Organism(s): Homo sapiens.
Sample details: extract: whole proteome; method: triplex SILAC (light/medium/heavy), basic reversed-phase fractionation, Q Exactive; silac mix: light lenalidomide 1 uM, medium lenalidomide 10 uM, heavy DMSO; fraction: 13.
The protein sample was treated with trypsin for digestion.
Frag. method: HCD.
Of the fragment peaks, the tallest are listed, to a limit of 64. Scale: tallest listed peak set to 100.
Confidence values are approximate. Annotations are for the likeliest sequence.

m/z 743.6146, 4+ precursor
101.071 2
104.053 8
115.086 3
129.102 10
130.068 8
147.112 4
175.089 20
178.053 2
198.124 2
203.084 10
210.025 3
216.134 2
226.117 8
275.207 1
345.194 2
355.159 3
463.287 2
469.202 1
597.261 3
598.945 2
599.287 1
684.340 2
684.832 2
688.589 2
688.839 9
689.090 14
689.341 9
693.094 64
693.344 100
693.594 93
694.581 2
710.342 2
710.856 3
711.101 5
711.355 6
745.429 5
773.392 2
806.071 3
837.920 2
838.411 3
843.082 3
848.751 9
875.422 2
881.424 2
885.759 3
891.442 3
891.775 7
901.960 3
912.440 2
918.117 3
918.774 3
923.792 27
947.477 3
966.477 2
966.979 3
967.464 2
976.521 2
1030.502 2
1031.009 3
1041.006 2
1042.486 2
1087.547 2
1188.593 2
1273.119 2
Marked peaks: {"y1+ +K": 147.112, "y2+ +K": 275.207, "y4+ +TS": 463.287, "y6++ +PE": 345.194, "y9+ +SSL": 976.521, "y11+ +PD": 1188.593, "y14++ +NSR": 773.392, "y15++ +E": 837.920, "y16++ +K": 901.960, "y17++ +E": 966.477, "y18++ +Q": 1030.502, "y22+++": 848.751, "y23+++ +Q": 891.442, "y24+++ +P": 923.792, "y24++++": 693.094, "y25+++ +A": 947.477, "y25++++": 710.856, "b2+ +MA": 203.084, "b8+": 912.440, "y1-H2O+": 129.102, "a2+": 175.089, "int(PQE)": 355.159, "int(PQEN)": 469.202, "int(PQENQ)": 597.261, "int(PQENQL)": 710.342, "imm. Q": 101.071, "imm. M": 104.053, "y24++++ isotope": 693.344, "y24++++ 2nd isotope": 693.594, "y25++++ isotope": 711.101, "y25++++ 2nd isotope": 711.355, "y23+++ isotope": 891.775, "y17++ isotope": 966.979, "y18++ isotope": 1031.009}
Best candidate: MAPQENQLQEKENSRPDSSLPETSKK
Probability: 99%
Mods: none
Precursor error: -2.0 ppm
Share of listed intensity explained: 79%
Protein: DNA repair protein XRCC4 (XRCC4, Q13426)
Order taken from the database: E5-L8, N13-R15, P16-D17, S18-L20, P21-E22, T23-S24